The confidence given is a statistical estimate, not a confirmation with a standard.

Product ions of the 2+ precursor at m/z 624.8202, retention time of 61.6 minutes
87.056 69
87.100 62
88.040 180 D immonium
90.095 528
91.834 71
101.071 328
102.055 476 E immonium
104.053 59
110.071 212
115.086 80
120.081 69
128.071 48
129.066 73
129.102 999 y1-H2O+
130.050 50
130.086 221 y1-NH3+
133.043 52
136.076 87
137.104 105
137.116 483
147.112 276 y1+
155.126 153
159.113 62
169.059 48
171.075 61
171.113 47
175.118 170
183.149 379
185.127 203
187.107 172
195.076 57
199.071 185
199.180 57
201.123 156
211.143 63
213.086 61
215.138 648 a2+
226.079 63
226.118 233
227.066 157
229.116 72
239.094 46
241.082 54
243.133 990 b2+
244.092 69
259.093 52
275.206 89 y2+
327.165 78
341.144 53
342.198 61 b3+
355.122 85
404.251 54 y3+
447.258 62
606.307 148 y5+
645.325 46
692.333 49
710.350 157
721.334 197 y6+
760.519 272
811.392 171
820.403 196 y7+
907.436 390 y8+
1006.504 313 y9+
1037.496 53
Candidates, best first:
  LEVSVDSDQ[+0.9840]KK, probability 99%
Elemental formula: C52H89N13O22
Calculated monoisotopic mass: 1247.6245 Da
Error: +1.1 ppm
Backbone bonds with an ion: 8 of 10
From protein: Integrin alpha-V (ITGAV, P06756)

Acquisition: The sample was prepared from Homo sapiens. Sample conditions: method: SILAC spike-in standard, Q Exactive LC-MS/MS. Proteins were proteolysed with trypsin. MS/MS fragmentation: HCD.